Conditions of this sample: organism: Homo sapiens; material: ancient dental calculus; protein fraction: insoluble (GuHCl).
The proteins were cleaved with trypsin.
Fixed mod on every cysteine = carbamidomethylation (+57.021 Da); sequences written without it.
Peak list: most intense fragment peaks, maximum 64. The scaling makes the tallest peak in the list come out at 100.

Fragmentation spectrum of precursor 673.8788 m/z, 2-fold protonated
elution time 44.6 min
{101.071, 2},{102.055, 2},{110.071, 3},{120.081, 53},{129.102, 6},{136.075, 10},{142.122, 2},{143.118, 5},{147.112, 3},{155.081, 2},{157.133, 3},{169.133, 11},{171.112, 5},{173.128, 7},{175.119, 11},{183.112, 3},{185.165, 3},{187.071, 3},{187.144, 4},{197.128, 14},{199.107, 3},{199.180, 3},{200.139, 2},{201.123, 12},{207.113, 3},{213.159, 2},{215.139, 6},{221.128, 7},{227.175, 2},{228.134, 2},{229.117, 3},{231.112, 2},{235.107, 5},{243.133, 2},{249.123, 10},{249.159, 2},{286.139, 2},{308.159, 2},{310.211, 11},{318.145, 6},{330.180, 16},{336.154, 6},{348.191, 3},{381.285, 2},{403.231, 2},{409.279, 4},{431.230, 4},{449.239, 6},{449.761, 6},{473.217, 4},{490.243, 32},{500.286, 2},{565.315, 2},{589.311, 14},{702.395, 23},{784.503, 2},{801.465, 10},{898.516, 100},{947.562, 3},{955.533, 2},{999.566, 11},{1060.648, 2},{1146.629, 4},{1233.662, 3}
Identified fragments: 120.081 -> F immonium | 169.133 -> int(PV-28) | 171.112 -> int(TP-28) | 173.128 -> a2 | 175.119 -> y1 | 183.112 -> b2-18 | 185.165 -> int(VL-28) | 197.128 -> int(PV) | 199.107 -> int(TP) | 201.123 -> b2 | 207.113 -> int(SF-28) | 213.159 -> int(VL) | 221.128 -> int(FT-28) | 231.112 -> int(FT-18) | 235.107 -> int(SF) | 249.123 -> int(FT) | 310.211 -> int(PVL) | 318.145 -> int(SFT-18) | 330.180 -> b3-18 | 336.154 -> int(SFT) | 348.191 -> b3 | 409.279 -> int(PVLV) | 431.230 -> b4-18 | 449.239 -> b4 | 449.761 -> y8^2 | 473.217 -> y4-17 | 490.243 -> y4 | 500.286 -> y9^2 | 589.311 -> y5 | 702.395 -> y6 | 801.465 -> y7 | 898.516 -> y8 | 999.566 -> y9 | 1146.629 -> y10 | 1233.662 -> y11
Leading candidate: LSFTPVLVPMSR, probability 0.99
Molecular formula: C62H103N15O16S
Mass error: +0.2 ppm
Share of listed intensity explained: 83%
Precursor neutral mass: 1345.743 Da